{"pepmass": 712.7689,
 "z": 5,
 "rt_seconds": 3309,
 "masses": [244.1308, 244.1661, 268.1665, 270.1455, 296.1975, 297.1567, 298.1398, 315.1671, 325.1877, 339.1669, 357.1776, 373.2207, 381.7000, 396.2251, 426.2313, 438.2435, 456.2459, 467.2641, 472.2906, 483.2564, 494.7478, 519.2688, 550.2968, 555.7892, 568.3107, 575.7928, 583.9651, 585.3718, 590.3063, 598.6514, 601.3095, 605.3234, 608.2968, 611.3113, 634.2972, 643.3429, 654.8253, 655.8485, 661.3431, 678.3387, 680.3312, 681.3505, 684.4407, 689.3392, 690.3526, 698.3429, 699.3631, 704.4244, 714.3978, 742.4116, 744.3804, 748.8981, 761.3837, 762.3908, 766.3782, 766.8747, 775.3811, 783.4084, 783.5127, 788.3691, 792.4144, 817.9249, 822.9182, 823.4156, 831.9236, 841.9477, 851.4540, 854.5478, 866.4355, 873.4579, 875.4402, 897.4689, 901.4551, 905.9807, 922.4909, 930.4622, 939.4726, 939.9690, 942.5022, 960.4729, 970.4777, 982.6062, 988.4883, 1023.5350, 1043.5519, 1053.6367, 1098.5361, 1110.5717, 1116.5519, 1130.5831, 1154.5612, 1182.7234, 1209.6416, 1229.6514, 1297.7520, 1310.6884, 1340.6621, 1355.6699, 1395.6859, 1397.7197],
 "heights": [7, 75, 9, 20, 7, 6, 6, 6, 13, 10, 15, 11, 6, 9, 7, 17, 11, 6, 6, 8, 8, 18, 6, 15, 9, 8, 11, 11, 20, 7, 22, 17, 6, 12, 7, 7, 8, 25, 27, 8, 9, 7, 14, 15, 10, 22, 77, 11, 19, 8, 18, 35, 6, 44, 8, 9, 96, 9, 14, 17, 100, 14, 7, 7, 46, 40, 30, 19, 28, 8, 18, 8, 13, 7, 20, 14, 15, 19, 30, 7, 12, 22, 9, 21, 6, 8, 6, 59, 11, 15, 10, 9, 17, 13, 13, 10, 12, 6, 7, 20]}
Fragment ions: 244.1661 y2, 438.2435 y4, 601.3095 y5, 714.3978 y6, 851.4540 y7, 426.2313 y7 2+, 922.4909 y8, 1023.5350 y9, 1110.5717 y10, 555.7892 y10 2+, 1209.6416 y11, 605.3234 y11 2+, 1310.6884 y12, 655.8485 y12 2+, 1397.7197 y13, 699.3631 y13 2+, 748.8981 y14 2+, 792.4144 y15 2+, 841.9477 y16 2+, 905.9807 y17 2+, 519.2688 b5, 590.3063 b6, 661.3431 b7, 762.3908 b8, 381.7000 b8 2+, 575.7928 b12 2+, 611.3113 b13 2+, 654.8253 b14 2+, 1395.6859 b15, 698.3429 b15 2+, 775.3811 b17 2+, 831.9236 b18 2+, 875.4402 b19 2+, 583.9651 b19 3+, 939.4726 b20 2+, 690.3526 y13-H2O 2+, 783.4084 y15-H2O 2+, 897.4689 y17-NH3 2+, 744.3804 b8-H2O, 689.3392 b15-H2O 2+, 766.3782 b17-H2O 2+, 766.8747 b17-NH3 2+, 822.9182 b18-H2O 2+, 823.4156 b18-NH3 2+, 866.4355 b19-H2O 2+, 930.4622 b20-H2O 2+, 244.1308 internal AAT, 268.1665 internal PGL, 270.1455 internal ATP, 297.1567 internal SQV-H2O, 315.1671 internal SQV, 325.1877 internal PNL, 396.2251 internal PNLA, 467.2641 internal PNLAA, 483.2564 internal PGLSQ, 568.3107 internal PNLAAT, 939.9690 b20 2+ isotope
Call: GHPNLAATPPGHASSPGLSQVSVSTVSTAHLYGHPK (prob. 99%)
Calculated monoisotopic mass: 3558.7968 Da
Share of listed intensity explained: 73%
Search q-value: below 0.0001
From protein: Eukaryotic translation initiation factor 4 gamma 3 isoform X1 (eif4g3b, A0AC58IL91)
Position in protein: 94-129
Neutral mass: 3558.808 Da

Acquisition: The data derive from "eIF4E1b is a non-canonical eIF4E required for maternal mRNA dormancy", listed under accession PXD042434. The sample was obtained from Danio rerio. Digestion protease: trypsin. Fragmentation = HCD.